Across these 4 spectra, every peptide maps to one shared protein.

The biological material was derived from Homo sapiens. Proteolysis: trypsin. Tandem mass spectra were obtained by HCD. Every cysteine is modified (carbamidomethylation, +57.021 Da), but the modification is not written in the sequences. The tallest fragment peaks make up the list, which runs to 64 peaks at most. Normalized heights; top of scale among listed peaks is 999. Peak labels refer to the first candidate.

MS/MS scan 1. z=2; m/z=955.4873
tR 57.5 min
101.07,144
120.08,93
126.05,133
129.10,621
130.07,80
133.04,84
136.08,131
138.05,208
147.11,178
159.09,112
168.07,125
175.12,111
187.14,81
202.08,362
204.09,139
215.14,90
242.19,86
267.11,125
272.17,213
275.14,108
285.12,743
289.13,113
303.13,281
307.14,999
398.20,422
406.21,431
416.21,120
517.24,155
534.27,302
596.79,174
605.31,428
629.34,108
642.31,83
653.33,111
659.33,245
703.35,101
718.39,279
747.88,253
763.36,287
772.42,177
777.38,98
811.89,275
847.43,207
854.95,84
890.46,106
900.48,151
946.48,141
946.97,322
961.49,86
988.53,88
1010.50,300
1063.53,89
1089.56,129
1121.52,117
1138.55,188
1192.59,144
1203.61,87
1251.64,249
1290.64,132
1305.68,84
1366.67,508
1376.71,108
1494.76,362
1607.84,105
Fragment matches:
- 147.11: y1 +K
- 307.14: y2 +C
- 406.21: y3 +V
- 534.27: y4 +Q
- 605.31: y5 +A
- 718.39: y6 +L
- 847.43: y7 +E
- 1010.50: y8 +Y
- 1138.55: y9 +Q
- 1251.64: y10 +L
- 1366.67: y11 +D
- 1494.76: y12 +K
- 747.88: y12++
- 1607.84: y13 +I
- 854.95: y14++ +T
- 202.08: b2 +NS
- 303.13: b3 +T
- 416.21: b4 +I
- 659.33: b6 +KD
- 772.42: b7 +L
- 900.48: b8 +Q
- 1063.53: b9 +Y
- 1192.59: b10 +E
- 596.79: b10++
- 653.33: b11++ +L
- 1376.71: b12 +A
- 129.10: y1-H2O
- 289.13: y2-H2O
- 517.24: y4-NH3
- 1121.52: y9-NH3
- 285.12: b3-H2O
- 398.20: b4-H2O
- 642.31: b6-NH3
- 275.14: a3
- 946.48: precursor-H2O++
- 946.97: precursor-NH3++
- 187.14: int TI-CO
- 215.14: int TI
- 242.19: int IK
- 101.07: imm. Q
- 133.04: imm. C(cam)
- 136.08: imm. Y
Sequences that fit:
- NSTIKDLQYELAQVCK (secure)

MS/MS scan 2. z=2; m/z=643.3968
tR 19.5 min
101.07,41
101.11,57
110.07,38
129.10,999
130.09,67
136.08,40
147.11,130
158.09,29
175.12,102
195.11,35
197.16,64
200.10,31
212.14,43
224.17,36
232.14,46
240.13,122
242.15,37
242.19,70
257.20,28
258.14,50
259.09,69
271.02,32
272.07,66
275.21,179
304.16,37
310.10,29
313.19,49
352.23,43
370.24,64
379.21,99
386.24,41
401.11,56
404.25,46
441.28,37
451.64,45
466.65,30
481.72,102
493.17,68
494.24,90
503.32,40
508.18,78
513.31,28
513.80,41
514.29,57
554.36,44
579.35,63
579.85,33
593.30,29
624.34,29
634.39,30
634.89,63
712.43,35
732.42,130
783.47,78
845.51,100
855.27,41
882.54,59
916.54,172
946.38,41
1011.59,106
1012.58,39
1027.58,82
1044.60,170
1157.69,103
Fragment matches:
- 147.11: y1 +K
- 275.21: y2 +K
- 404.25: y3 +E
- 503.32: y4 +V
- 732.42: y7 +SAA
- 845.51: y8 +L
- 916.54: y9 +A
- 1044.60: y10 +Q
- 1157.69: y11 +L
- 579.35: y11++
- 242.19: b2 +KL
- 370.24: b3 +Q
- 441.28: b4 +A
- 554.36: b5 +L
- 712.43: b7 +SA
- 783.47: b8 +A
- 882.54: b9 +V
- 1011.59: b10 +E
- 129.10: y1-H2O
- 130.09: y1-NH3
- 257.20: y2-H2O
- 386.24: y3-H2O
- 1027.58: y10-NH3
- 513.80: y10-H2O++
- 514.29: y10-NH3++
- 224.17: b2-H2O
- 352.23: b3-H2O
- 101.11: a1
- 634.39: precursor-H2O++
- 634.89: precursor-NH3++
- 200.10: int QA
- 240.13: int EK-H2O
- 242.15: int LQ
- 258.14: int EK
- 313.19: int LQA
- 101.07: imm. Q
Sequences that fit:
- KLQALSAAVEKK (secure)

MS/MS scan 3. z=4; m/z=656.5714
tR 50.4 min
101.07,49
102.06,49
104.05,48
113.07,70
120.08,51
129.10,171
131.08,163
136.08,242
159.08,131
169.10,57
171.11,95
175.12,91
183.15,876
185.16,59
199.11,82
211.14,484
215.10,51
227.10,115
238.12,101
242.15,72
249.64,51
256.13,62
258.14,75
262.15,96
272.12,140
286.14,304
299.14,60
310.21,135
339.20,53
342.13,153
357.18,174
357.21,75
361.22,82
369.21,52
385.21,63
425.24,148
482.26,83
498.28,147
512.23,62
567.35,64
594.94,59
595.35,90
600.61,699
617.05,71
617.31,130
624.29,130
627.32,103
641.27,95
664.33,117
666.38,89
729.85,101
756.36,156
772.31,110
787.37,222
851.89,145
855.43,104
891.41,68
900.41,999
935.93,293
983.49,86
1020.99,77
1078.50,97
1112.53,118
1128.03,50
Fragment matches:
- 175.12: y1 +R
- 262.15: y2 +S
- 361.22: y3 +V
- 498.28: y4 +H
- 249.64: y4++
- 627.32: y5 +E
- 756.36: y6 +E
- 855.43: y7 +V
- 983.49: y8 +Q
- 1112.53: y9 +E
- 664.33: y11++ +SK
- 729.85: y12++ +M
- 787.37: y13++ +D
- 851.89: y14++ +E
- 900.41: y15++ +P
- 600.61: y15+++
- 935.93: y16++ +A
- 624.29: y16+++
- 1020.99: y18++ +GL
- 1078.50: y19++ +D
- 1128.03: y20++ +V
- 617.05: y22++++ +PI
- 159.08: b2 +GT
- 256.13: b3 +P
- 369.21: b4 +I
- 891.41: y15-H2O++
- 238.12: b3-H2O
- 131.08: a2
- 169.10: int AP
- 171.11: int GL
- 183.15: int PI-CO
- 199.11: int TP
- 211.14: int PI
- 215.10: int VD
- 227.10: int PE
- 242.15: int GLA
- 258.14: int KE
- 272.12: int VDG
- 286.14: int DGL
- 310.21: int PIV
- 339.20: int GLAP
- 342.13: int PED
- 357.18: int EQV
- 385.21: int IVDG
- 425.24: int PIVD
- 482.26: int PIVDG
- 101.07: imm. Q
- 102.06: imm. E
- 104.05: imm. M
- 617.31: y22++++ isotope
Sequences that fit:
- GTPIVDGLAPEDMSKEQVEEHVSR (secure)

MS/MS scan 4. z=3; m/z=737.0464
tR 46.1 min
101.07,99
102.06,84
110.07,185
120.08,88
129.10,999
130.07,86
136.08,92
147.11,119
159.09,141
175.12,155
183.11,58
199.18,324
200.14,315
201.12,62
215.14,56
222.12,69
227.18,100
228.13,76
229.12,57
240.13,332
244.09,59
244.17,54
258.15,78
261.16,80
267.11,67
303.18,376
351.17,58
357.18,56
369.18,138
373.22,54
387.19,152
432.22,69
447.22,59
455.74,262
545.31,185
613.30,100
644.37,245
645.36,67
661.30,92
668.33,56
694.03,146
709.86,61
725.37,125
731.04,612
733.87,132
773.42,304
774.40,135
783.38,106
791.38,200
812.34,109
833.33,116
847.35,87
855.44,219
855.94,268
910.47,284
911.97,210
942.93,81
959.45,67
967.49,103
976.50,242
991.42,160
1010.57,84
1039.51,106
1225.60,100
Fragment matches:
- 175.12: y1 +R
- 303.18: y2 +Q
- 432.22: y3 +E
- 545.31: y4 +L
- 644.37: y5 +V
- 773.42: y6 +E
- 910.47: y7 +H
- 455.74: y7++
- 1039.51: y8 +E
- 1225.60: y9 +W
- 613.30: y9++
- 733.87: y11++ +LQ
- 791.38: y12++ +D
- 855.44: y13++ +K
- 911.97: y14++ +L
- 976.50: y15++ +E
- 694.03: y16+++ +K
- 258.15: b2 +EK
- 387.19: b3 +E
- 783.38: b12++
- 447.22: y7-NH3++
- 668.33: y10-H2O++
- 240.13: b2-H2O
- 369.18: b3-H2O
- 725.37: b6-H2O
- 967.49: b8-NH3
- 709.86: b11-H2O++
- 102.06: a1
- 731.04: precursor-H2O+++
- 201.12: int DL-CO
- 229.12: int DL
- 267.11: int EH
- 357.18: int DLQ
- 101.07: imm. Q
- 110.07: imm. H
- 159.09: imm. W
- 855.94: y13++ isotope
Sequences that fit:
- EKELKDLQWEHEVLEQR (secure)

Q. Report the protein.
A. Dynein regulatory complex subunit 4 (GAS8, O95995).

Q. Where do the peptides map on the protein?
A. GTPIVDGLAPEDMSKEQVEEHVSR (14-37), EKELKDLQWEHEVLEQR (318-334), KLQALSAAVEKK (370-381), NSTIKDLQYELAQVCK (414-429).

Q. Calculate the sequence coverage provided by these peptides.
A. The covered part amounts to 69 of 478 residues (14%).